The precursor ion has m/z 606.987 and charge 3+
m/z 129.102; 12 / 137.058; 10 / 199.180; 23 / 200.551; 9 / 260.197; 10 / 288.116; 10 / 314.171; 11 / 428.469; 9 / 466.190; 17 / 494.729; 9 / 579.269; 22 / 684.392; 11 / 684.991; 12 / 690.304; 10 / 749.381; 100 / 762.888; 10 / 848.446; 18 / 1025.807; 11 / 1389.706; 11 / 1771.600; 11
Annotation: 466.190 -> y3, 579.269 -> y4, 749.381 -> y6, 848.446 -> y7, 684.392 -> b7, 199.180 -> a2
Candidates:
1) IIDTAGLSEAVGLLMC(+57.02)R | 90%
Monoisotopic mass: 1817.9379 Da
Explained intensity: 57%
From protein: E3 ubiquitin-protein ligase TRIM32 (Trim32, Q8CH72)
Precursor neutral mass: 1817.939 Da
Order not fixed by the main ion series: I1-L7, S8-A10, G12-L13, M15-R17

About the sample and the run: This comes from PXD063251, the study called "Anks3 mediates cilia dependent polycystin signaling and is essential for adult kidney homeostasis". The sample was sourced from Mus musculus. Conditions of this sample: strain: Pkd1 flox/flox; Pax8rtTA; TetOCre; material: primary kidney cell culture; extract: anti-Anks3 immunoprecipitate, 75 kDa gel band. Enzymatic digestion was performed using trypsin. Run on Q Exactive Plus.